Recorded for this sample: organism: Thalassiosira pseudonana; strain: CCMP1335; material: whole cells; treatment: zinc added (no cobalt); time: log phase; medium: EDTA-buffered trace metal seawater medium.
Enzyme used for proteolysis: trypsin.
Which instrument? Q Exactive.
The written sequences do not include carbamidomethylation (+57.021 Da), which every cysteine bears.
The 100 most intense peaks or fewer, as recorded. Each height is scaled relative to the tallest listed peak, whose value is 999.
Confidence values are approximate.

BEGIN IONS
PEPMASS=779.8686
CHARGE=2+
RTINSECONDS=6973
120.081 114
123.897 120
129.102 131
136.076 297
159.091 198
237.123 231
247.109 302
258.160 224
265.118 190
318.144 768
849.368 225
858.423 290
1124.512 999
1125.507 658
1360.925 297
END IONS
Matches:
1) YTAVTDDEALEGFK | 60%
Neutral mass: 1557.723 Da
Annotated peaks:
* 120.081 = immonium F
* 129.102 = y1-H2O
* 136.076 = immonium Y
* 237.123 = a2
* 247.109 = b2-H2O
* 265.118 = b2
* 318.144 = b3-H2O
* 1124.512 = y10
* 1125.507 = y10 iso1